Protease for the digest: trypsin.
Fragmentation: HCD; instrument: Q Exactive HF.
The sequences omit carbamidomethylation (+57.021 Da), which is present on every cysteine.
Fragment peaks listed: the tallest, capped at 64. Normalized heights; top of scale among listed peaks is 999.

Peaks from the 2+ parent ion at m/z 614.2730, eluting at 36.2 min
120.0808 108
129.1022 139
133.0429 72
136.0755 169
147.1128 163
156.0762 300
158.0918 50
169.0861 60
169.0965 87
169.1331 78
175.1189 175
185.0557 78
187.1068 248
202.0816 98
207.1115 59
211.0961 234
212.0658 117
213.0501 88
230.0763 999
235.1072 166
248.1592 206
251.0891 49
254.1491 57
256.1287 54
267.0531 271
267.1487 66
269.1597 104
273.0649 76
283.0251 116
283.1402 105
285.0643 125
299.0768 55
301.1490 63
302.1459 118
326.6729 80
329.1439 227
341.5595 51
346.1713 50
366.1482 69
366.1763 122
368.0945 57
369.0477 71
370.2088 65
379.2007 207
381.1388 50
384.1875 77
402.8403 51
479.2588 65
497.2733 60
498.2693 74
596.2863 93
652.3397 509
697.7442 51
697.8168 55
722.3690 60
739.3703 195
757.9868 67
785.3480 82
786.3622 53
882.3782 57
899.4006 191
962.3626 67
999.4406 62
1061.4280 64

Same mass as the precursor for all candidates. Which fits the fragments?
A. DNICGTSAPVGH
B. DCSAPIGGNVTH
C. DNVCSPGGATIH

Answer: C
Ion matches (b and y): 2 for A, 1 for B and 10 for C.

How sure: 99%
Ion assignments: {"133.0429": "imm(C(cam))", "156.0762": "y1", "202.0816": "a2", "212.0658": "b2-H2O", "213.0501": "b2-NH3", "230.0763": "b2", "269.1597": "y2", "283.1402": "int PGGA", "301.1490": "a3", "326.6729": "y7 2+", "329.1439": "b3", "370.2088": "y3", "384.1875": "int PGGAT", "497.2733": "int PGGATI", "498.2693": "y5", "652.3397": "y7", "739.3703": "y8", "899.4006": "y9"}